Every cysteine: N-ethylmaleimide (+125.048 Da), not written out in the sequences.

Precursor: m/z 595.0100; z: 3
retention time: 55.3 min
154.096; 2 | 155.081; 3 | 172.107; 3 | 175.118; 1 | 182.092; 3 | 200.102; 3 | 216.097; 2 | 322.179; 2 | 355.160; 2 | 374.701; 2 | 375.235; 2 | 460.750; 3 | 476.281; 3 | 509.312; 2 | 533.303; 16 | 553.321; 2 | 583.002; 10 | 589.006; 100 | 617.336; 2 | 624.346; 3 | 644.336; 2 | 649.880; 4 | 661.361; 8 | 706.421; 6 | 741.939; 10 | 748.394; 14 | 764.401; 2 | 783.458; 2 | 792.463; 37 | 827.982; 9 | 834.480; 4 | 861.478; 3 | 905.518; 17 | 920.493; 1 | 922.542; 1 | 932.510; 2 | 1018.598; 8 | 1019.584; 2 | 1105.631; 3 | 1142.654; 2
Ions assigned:
ion	m/z
precursor-18^3+	589.006
y15^2+	792.463
b9-17	905.518
y5	533.303
y7	748.394
y14^2+	741.939
y16^2+	827.982
y6	661.361
b10-17	1018.598
y13^2+	706.421
y12^2+	649.880
b8-17	834.480
a2	172.107
b11-17	1105.631
b2-18	182.092
b6-17	624.346
b2	200.102
y4	476.281
y8	861.478
y7^2+	374.701
b4-17	355.160
b10-18^2+	509.312
y6-17	644.336
y11	1142.654
y6-18^2+	322.179
int. SQ	216.097
y3	375.235
b11-17^2+	553.321
y15-18^2+	783.458
y9	932.510
y1	175.118
b9	922.542
Assignment: QATALRPLALSQGTLSR
Confidence: near certain, 99%
Other possibilities: -
PTMs: none
Monoisotopic mass: 1782.0112 Da
Explained intensity: 91%
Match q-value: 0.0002
Measured neutral mass: 1782.008 Da
Order not fixed by the main ion series: P7-L8, L15-S16

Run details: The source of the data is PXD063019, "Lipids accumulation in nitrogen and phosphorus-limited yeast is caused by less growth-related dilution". Organisms in this study: Yarrowia lipolytica and Rhodotorula toruloides. Conditions of this sample: strain: IFO0880; material: cells; method: label-free data-dependent acquisition, Orbitrap Fusion Lumos. The proteins underwent trypsin digestion. The experiment used HCD for fragmentation.